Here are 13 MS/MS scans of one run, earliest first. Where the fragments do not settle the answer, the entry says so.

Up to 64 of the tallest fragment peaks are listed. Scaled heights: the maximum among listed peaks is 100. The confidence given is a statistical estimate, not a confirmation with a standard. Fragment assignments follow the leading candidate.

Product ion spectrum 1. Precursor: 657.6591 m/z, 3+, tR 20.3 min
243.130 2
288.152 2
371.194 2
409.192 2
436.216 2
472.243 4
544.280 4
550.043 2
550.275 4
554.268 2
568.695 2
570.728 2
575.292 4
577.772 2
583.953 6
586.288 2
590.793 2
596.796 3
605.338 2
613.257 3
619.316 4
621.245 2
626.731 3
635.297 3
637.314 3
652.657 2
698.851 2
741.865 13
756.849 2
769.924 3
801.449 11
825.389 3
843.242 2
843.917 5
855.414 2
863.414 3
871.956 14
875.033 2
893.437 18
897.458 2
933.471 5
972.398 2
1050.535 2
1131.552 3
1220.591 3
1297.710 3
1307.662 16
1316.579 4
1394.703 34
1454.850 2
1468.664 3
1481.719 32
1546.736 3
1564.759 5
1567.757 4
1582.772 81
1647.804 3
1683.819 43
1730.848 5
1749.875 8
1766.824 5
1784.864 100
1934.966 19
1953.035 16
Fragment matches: 1050.535 is y10+ | 575.292 is y11++ | 1307.662 is y13+ | 1394.703 is y14+ | 1481.719 is y15+ | 1582.772 is y16+ | 1683.819 is y17+ | 1784.864 is y18+ | 288.152 is b3+ | 1564.759 is y16-H2O+ | 933.471 is y19-H2O++ | 371.194 is b4-H2O+ | 472.243 is b5-H2O+
Call: SVTTTSSASVTTTSNASGRR (65%)

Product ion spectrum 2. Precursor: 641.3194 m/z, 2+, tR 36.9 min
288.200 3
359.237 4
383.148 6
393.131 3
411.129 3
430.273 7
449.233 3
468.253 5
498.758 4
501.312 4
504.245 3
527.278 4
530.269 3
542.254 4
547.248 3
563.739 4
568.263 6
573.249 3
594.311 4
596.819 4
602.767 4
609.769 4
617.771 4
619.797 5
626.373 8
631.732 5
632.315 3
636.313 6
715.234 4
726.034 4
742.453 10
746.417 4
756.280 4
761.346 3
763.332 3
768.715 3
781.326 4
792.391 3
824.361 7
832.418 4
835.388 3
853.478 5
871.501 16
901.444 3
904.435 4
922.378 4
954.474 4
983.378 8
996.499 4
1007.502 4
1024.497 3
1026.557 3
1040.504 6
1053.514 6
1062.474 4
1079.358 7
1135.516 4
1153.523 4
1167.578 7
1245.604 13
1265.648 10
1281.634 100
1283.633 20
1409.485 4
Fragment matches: 359.237 is y3+ | 430.273 is y4+ | 501.312 is y5+ | 742.453 is y7+ | 871.501 is y8+ | 1024.497 is y9+ | 1153.523 is y10+ | 781.326 is b6+ | 853.478 is y8-H2O+ | 504.245 is y9-NH3++ | 1135.516 is y10-H2O+ | 568.263 is y10-H2O++ | 393.131 is b3-H2O+ | 383.148 is a3+ | 632.315 is prec-H2O++ | 1281.634 is prec+
Call: KEEELQAALAR with an aluminium ion in place of three protons (+23.958 Da) (unlocalised) (90%)

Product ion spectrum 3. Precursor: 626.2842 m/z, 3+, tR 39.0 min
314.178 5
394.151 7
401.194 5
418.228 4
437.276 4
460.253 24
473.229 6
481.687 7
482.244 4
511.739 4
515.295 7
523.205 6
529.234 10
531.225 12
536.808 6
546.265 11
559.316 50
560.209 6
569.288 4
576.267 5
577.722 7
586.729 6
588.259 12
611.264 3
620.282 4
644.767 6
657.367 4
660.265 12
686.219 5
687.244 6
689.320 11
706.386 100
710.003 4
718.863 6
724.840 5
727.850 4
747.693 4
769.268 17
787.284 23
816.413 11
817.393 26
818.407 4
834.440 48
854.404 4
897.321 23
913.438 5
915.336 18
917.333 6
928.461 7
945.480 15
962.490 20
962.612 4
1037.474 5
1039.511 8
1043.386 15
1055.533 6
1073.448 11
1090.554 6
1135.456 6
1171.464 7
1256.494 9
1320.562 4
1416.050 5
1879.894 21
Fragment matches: 460.253 is y4+ | 559.316 is y5+ | 706.386 is y6+ | 834.440 is y7+ | 962.490 is y8+ | 1090.554 is y9+ | 787.284 is b7+ | 394.151 is b7++ | 915.336 is b8+ | 1043.386 is b9+ | 1171.464 is b10+ | 314.178 is y3-NH3+ | 945.480 is y8-NH3+ | 531.225 is b5-H3PO4+ | 588.259 is b6-H3PO4+ | 769.268 is b7-H2O+ | 897.321 is b8-H2O+ | 577.722 is b10-NH3++ | 724.840 is b13-H3PO4++ | 620.282 is prec-H2O+++
Call: RTS(ph)M(ox)GGTQQQFVEGVR (65%); alternatively RT(ph)SM(ox)GGTQQQFVEGVR (35%)
Too few site-determining ions to place the modification firmly.

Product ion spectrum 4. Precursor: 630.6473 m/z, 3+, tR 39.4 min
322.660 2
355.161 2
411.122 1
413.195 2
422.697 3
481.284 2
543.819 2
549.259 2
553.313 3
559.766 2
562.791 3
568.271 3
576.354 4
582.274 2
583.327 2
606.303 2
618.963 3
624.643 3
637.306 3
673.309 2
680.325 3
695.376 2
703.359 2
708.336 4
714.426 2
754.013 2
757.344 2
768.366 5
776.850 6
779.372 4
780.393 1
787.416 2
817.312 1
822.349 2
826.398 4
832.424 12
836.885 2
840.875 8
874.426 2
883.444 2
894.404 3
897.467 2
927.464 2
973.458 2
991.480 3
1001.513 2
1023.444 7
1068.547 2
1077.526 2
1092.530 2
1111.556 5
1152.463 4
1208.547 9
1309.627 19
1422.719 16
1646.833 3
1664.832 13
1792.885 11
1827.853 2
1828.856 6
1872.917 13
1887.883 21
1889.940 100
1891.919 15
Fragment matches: 637.306 is y5+ | 708.336 is y6+ | 779.372 is y7+ | 894.404 is y8+ | 1023.444 is y9+ | 1208.547 is y11+ | 1309.627 is y12+ | 1422.719 is y13+ | 832.424 is y15++ | 1792.885 is y16+ | 355.161 is b3+ | 1111.556 is b10+ | 1646.833 is y15-NH3+ | 624.643 is prec-H2O+++ | 1889.940 is prec+
Call: PEQLITGKEDAANNYAR (99%)

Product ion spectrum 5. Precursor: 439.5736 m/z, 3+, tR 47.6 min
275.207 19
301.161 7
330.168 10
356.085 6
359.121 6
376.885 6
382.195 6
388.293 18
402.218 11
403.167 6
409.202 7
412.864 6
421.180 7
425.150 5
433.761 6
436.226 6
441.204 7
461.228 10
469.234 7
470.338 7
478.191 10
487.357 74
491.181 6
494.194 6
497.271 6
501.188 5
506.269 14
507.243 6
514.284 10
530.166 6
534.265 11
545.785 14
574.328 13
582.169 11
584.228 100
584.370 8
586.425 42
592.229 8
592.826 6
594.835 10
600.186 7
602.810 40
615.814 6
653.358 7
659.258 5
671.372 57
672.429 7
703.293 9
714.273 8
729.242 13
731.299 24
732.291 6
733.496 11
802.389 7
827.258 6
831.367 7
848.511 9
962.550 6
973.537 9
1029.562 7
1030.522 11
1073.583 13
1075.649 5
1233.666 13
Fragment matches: 275.207 is y2+ | 388.293 is y3+ | 487.357 is y4+ | 586.425 is y5+ | 733.496 is y6+ | 848.511 is y7+ | 962.550 is y8+ | 1233.666 is y11+ | 584.228 is b6+ | 731.299 is b7+ | 470.338 is y4-NH3+ | 1073.583 is y9-H2O+ | 714.273 is b7-NH3+
Call: T(-h2o)AAENDFVVLKK (45%); alternatively TAAE(-h2o)NDFVVLKK (40%)
Too few site-determining ions to place the modification firmly.

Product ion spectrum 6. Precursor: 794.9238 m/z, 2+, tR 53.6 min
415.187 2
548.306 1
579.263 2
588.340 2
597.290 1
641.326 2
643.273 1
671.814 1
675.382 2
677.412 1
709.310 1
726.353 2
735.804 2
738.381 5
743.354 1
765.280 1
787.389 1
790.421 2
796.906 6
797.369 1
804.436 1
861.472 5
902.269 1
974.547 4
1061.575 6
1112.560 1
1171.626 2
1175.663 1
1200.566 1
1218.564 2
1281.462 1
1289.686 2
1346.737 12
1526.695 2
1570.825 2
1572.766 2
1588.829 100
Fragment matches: no assignments
Call: unidentified

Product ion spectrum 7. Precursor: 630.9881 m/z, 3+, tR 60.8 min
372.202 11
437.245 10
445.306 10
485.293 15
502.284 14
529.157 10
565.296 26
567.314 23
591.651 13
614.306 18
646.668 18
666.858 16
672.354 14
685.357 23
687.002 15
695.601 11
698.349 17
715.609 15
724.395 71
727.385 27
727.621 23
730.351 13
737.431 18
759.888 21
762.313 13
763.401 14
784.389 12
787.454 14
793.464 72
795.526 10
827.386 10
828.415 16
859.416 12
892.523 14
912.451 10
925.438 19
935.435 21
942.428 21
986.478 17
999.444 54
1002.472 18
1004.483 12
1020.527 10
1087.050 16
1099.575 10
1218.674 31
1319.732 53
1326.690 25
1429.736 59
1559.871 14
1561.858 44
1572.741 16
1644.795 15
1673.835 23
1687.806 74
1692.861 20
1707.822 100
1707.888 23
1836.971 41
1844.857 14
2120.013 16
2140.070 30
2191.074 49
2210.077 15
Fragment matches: 565.296 is y5+ | 827.386 is y7+ | 942.428 is y8+ | 999.444 is y9+ | 793.464 is b8+ | 892.523 is b9+ | 614.306 is b12++ | 1326.690 is b13+ | 763.401 is y7-CH4SO+
Call: LNRLPAAGVGDM(diox)VM(ox)ATVK (40%)

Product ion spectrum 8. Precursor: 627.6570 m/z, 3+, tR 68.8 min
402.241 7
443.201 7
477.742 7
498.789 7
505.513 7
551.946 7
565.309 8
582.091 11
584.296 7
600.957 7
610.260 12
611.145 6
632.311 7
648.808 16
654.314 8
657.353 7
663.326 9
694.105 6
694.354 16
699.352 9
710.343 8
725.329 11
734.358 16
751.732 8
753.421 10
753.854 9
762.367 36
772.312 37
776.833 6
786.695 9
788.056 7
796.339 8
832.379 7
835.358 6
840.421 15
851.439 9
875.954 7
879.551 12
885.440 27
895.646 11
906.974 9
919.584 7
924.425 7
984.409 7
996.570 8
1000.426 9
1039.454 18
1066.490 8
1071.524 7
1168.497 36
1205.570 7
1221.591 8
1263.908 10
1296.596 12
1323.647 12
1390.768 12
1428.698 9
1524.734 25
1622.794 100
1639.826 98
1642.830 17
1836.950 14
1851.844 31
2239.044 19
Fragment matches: 772.312 is y6+ | 443.201 is y7++ | 1000.426 is y8+ | 1323.647 is y11+ | 1639.826 is y14+ | 996.570 is b9+ | 498.789 is b9++ | 1622.794 is y14-NH3+
Call: LQSTKPIIDLYEEM(ox)GK (45%)

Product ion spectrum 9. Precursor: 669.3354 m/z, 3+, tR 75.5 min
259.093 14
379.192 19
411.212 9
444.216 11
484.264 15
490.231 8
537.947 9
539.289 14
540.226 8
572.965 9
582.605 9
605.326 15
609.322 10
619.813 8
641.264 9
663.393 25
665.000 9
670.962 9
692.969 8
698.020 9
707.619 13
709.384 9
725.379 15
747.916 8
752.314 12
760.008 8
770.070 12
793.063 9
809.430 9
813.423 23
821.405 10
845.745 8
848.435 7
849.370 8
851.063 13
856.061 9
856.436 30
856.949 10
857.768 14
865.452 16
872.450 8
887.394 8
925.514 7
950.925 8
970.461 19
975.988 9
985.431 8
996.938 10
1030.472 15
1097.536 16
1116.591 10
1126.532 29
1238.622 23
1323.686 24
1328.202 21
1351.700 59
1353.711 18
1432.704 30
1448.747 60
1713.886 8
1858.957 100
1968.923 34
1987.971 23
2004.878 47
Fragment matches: 1238.622 is b11+ | 619.813 is b11++ | 1351.700 is b12+ | 1448.747 is b13+ | 865.452 is b16++ | 1858.957 is b17+ | 259.093 is y2-H2O+ | 540.226 is y5-H2O+ | 970.461 is b9-H2O+ | 813.423 is b15-NH3++ | 856.436 is b16-H2O++ | 856.949 is b16-NH3++
Call: SGNTFRPEVHLLPPPSEE (35%)

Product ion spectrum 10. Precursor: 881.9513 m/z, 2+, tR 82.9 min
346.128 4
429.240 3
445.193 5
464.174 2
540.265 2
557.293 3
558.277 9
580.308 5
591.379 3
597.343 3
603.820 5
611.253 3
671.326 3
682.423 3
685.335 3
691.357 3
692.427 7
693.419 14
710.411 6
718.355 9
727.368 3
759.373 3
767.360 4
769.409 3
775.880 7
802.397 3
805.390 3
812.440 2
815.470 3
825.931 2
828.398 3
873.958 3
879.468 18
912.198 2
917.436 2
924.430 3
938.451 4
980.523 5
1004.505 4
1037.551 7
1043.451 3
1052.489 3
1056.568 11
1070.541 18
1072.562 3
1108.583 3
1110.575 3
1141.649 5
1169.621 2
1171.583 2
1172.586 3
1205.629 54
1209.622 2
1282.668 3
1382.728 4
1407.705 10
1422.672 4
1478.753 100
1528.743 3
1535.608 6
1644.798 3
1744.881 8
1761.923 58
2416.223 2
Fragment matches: 879.468 is y7+ | 980.523 is y8+ | 1037.551 is y9+ | 1108.583 is y10+ | 1205.629 is y11+ | 775.880 is y14++ | 429.240 is b4+ | 558.277 is b5+ | 767.360 is y14-NH3++ | 540.265 is b5-H2O+ | 445.193 is internal VSQ(deam)E
Call: IVSQ(deam)EPAGTPM(ox)FLLSR (85%)

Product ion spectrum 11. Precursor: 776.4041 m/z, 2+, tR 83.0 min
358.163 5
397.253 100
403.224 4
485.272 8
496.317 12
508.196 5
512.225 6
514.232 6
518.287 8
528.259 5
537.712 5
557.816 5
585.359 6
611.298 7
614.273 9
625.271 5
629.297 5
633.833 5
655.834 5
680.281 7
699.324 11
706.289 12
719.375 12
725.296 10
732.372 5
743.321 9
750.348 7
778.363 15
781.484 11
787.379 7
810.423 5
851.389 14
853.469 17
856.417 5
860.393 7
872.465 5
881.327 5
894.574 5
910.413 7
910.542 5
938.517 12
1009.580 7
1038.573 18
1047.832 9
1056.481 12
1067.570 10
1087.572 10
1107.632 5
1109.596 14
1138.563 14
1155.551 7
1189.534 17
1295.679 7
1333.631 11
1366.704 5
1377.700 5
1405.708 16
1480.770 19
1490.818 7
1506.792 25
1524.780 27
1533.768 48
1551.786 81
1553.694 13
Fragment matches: 397.253 is y3+ | 496.317 is y4+ | 853.469 is y7+ | 1038.573 is y9+ | 1109.596 is y10+ | 1480.770 is y13+ | 699.324 is b7+ | 1056.481 is b10+ | 1155.551 is b11+ | 611.298 is y11-NH3++ | 732.372 is y13-NH3++ | 910.413 is b9-NH3+ | 1551.786 is prec+
Call: ALEEANADLEVKIH (35%)

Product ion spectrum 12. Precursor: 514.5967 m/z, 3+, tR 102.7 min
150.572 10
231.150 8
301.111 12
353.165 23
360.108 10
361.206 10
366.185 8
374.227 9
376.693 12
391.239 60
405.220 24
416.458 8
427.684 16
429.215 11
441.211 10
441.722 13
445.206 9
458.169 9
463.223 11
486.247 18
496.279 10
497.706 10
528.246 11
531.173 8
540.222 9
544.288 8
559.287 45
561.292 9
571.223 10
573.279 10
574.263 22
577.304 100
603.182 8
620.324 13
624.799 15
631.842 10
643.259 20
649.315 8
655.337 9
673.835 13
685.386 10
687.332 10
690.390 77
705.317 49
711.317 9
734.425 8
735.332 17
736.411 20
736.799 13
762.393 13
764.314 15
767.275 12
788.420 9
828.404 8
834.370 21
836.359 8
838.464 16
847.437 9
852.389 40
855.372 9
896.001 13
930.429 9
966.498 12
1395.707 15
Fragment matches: 391.239 is y3+ | 577.304 is y4+ | 690.390 is y5+ | 405.220 is b3+ | 705.317 is b6+ | 353.165 is b6++ | 852.389 is b7+ | 624.799 is b10++ | 834.370 is b7-H2O+ | 301.111 is internal ANN(deam) | 544.288 is internal FLWP
Call: FKEANN(deam)FLWPFK (75%); alternatively FKEAN(deam)NFLWPFK (25%)
Too few site-determining ions to place the modification firmly.

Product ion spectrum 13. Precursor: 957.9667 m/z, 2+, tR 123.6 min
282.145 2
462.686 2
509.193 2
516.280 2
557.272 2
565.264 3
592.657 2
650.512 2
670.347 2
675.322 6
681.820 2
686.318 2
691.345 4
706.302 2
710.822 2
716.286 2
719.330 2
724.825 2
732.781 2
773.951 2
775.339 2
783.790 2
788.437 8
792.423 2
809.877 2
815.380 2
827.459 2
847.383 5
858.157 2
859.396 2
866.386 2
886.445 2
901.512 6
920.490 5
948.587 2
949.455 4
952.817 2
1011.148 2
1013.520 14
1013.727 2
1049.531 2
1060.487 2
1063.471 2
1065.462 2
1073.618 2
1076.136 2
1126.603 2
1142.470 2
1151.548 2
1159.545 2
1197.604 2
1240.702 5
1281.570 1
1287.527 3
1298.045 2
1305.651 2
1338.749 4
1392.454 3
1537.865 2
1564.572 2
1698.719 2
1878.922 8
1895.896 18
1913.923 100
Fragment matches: 516.280 is y4+ | 792.423 is y6+ | 920.490 is y7+ | 1049.531 is y8+ | 509.193 is b4+ | 719.330 is b6+ | 866.386 is b7+ | 949.455 is prec-NH3++
Call: QNLEPLFEQYINNLR with an aluminium ion in place of three protons (+23.958 Da) (unlocalised) (40%)

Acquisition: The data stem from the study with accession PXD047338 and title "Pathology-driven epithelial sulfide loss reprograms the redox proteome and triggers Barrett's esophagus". The sample derives from Homo sapiens. Sample conditions: material: esophageal biopsy. Proteolysis was carried out with trypsin. The spectra were recorded on timsTOF Pro 2.